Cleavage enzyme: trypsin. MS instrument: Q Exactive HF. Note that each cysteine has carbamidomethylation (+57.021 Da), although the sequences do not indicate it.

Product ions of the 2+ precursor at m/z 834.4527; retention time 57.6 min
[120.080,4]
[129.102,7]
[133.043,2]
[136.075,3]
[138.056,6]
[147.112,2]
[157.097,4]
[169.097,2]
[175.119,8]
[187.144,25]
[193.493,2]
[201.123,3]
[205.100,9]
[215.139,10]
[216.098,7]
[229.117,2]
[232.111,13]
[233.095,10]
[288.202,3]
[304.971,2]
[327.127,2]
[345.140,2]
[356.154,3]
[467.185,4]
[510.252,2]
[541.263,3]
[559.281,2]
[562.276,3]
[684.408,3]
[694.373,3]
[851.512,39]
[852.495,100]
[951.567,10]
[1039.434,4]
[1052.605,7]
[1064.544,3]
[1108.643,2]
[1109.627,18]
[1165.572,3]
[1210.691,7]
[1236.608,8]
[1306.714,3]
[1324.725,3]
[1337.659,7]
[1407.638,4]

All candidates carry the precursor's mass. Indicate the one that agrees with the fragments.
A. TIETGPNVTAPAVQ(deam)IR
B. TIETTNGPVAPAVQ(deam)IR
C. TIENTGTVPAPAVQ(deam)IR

Option: C; peptide: TIENTGTVPAPAVQ(deam)IR. Number of matched b and y ions: 5 for A, 6 for B and 11 for C.

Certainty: 0.95
Assigned peaks: 175.119 y1 | 288.202 y2 | 684.408 y6 | 852.495 y8 | 951.567 y9 | 1052.605 y10 | 1109.627 y11 | 1210.691 y12 | 1324.725 y13 | 215.139 b2 | 559.281 b5 | 1306.714 y13-H2O | 541.263 b5-H2O | 1064.544 b11-NH3 | 187.144 a2 | 169.097 internal PA | 201.123 internal TV | 216.098 internal NT | 229.117 internal VQ(deam) | 345.140 internal ENT